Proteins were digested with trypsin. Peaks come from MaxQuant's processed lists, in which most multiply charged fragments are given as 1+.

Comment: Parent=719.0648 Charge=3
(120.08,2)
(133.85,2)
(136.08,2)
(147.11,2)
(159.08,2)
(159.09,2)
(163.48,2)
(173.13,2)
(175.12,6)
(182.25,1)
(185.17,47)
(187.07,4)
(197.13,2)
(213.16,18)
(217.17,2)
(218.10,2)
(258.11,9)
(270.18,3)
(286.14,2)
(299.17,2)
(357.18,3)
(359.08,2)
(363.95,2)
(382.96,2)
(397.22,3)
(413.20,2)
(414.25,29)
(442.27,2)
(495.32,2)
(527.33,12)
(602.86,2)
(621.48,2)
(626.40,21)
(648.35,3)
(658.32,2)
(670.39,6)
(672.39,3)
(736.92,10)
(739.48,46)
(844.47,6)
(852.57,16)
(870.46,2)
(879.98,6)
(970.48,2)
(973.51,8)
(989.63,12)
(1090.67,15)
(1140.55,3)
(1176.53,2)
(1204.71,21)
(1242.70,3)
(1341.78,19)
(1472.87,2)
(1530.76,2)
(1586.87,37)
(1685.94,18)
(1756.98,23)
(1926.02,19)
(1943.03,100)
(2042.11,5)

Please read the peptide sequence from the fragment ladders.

At charge 3+, a precursor m/z of 719.0648 gives a neutral mass of 2154.173 Da.

y series, read from the C-terminus, beginning at water plus a proton (19.018):
y1 175.12: +156.10 = R
y? 414.25: +239.13 = residues left unassigned
y? 527.33: +113.08 = L/I
y? 626.40: +99.07 = V
y? 739.48: +113.08 = L/I
y? 852.57: +113.09 = L/I
y? 989.63: +137.06 = H
y? 1090.67: +101.04 = T
y? 1204.71: +114.04 = N
y? 1341.78: +137.07 = H
y? 1586.87: +245.09 = a gap (could be M + N, in either order)
y? 1685.94: +99.07 = V
y? 1756.98: +71.04 = A
y? 1943.03: +186.05 = a gap (could be A + D, or E + G, in either order)
y? 2042.11: +99.08 = V
From the end of the y ladder to the whole peptide (MH+): 113.07 = L/I

The b series is read from the N-terminus and starts from a proton (1.007):
b2 213.16: +212.15 = a gap (could be L/I + V, in either order)
b3 270.18: +57.02 = G

Across the two ladders, b 270.18 to the complement of y 1756.98: 129.03 = E

These steps get as far as LVGEAV<245.09>HNTHLLVL<239.13>R, leaving the gaps open. L = Leu or Ile.

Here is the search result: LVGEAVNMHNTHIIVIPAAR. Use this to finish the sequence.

245.09: NM, 245.083 by calculation
239.13: PAA, 239.127 by calculation
The whole peptide comes to 2154.173 Da, against 2154.173 measured.

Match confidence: firm
Explained peaks: 1943.03 is y_18, 185.17 is a_2, 739.48 is y_7, 1586.87 is y_14, 414.25 is y_4, 1756.98 is y_16, 1204.71 is y_11, 626.40 is y_6, 1341.78 is y_12, 1926.02 is y_18-17, 1685.94 is y_15, 213.16 is b_2, 852.57 is y_8, 1090.67 is y_10, 989.63 is y_9, 527.33 is y_5, 736.92 is y_13(2+), 258.11 is int. GEA, 175.12 is y_1, 2042.11 is y_19, 187.07 is int. GE, 357.18 is int. VGEA, 648.35 is y_18(3+), 270.18 is b_3, 397.22 is y_4-17, 495.32 is y_9(2+), 286.14 is int. VGE, 602.86 is y_11(2+), 159.08 is int. GE-28